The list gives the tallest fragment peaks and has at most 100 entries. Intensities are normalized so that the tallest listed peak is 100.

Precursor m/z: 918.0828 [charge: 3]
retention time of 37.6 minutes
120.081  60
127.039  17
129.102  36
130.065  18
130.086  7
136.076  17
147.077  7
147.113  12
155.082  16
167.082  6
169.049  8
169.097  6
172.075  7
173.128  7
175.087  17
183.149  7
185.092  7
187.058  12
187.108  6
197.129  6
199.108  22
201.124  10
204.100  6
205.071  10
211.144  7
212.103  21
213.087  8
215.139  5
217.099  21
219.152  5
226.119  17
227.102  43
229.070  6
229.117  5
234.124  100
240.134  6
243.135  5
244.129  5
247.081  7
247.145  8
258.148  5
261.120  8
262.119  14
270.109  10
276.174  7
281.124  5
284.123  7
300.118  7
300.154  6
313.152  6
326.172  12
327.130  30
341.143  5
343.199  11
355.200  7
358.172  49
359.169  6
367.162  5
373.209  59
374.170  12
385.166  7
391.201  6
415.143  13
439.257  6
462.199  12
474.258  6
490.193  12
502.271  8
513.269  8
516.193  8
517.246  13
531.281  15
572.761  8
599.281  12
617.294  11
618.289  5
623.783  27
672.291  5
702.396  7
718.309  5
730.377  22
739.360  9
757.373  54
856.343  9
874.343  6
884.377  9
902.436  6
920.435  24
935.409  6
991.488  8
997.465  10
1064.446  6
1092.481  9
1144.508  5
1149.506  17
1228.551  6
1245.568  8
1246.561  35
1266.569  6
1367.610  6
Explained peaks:
y1 +K	147.11
y3 +PE	373.21
y3++	187.11
y4 +T	474.26
y5 +G	531.28
y7 +PE	757.37
y8 +Y	920.44
y10 +GD	1092.48
y11 +G	1149.51
y12 +P	1246.56
y12++	623.78
b2 +NF	262.12
b3 +P	359.17
b8	991.49
y1-H2O	129.10
y1-NH3	130.09
y2-H2O	258.15
y3-H2O	355.20
y4-NH3++	229.12
y5-H2O	513.27
y7-H2O	739.36
y12-H2O	1228.55
a2	234.12
internal PGG	212.10
internal PEG	284.12
internal PSD	300.12
internal TPGG	313.15
internal DLP	326.17
internal PGGD	327.13
internal FPE	374.17
internal FKD	391.20
internal PSDD	415.14
internal PGGDY	490.19
internal PSDDT	516.19
internal PEFKD	617.29
internal PEFKDL	730.38
imm F	120.08
imm Y	136.08
Likeliest peptide: NFPEFKDLPSDDTPGGDYPEGTPEK
Conf.: high
Chemical formula: C122H174N28O45 | Monoisotopic mass: 2751.2188 Da | Share of listed intensity explained: 54% | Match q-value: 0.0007 | Protein match: NAD(P)-binding protein (AA0117_g1769, A0A177D8X0) | Residues: 283-307 | Measured neutral mass: 2751.227 Da | Order not shown by the fragments: N1-F2, E4-L8, P9-T13, G16-D17, P19-E20, P23-E24

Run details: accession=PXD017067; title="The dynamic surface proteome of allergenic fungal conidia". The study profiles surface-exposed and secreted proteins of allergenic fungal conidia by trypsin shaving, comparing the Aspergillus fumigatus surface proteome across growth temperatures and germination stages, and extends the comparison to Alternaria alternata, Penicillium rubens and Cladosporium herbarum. Sample details: organism: Alternaria alternata; material: resting conidia. Proteolysis was carried out with trypsin. Instrument for these spectra: Q Exactive.